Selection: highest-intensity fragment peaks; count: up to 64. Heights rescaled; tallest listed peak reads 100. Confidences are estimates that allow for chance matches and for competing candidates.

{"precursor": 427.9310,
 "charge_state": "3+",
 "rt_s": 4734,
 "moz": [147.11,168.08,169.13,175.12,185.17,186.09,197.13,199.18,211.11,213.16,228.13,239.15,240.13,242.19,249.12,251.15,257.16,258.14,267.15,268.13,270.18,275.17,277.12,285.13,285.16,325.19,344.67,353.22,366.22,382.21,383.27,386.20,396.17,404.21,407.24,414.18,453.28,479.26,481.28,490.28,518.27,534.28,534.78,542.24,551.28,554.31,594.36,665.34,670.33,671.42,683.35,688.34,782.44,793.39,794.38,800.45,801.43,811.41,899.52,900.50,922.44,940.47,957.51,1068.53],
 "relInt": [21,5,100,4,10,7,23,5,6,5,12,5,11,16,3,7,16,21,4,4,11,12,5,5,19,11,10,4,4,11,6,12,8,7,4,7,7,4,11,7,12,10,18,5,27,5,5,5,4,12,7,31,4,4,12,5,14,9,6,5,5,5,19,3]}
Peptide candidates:
- (+57.02)-VLIVEPEGIKK: 35%
Precursor neutral mass: 1280.771 Da
Fragment ions:
147.11  y1+ +K
671.42  y6+
800.45  y7+ +E
899.52  y8+ +V
270.18  b2+ +(+57.02)-VL
383.27  b3+ +I
782.44  y7-H2O+
242.19  a2+

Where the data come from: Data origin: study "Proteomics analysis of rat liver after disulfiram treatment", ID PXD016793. The sample material stems from Rattus norvegicus. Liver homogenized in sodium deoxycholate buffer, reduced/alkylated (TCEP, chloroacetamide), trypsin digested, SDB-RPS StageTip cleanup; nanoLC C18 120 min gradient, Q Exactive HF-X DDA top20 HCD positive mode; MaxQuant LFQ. Recorded for this sample: strain: Sprague-Dawley; material: liver; treatment: disulfiram; dose: 100 mg/kg body weight; medium: standard diet; time: 12 weeks. Protease: trypsin. Peptide fragmentation: HCD.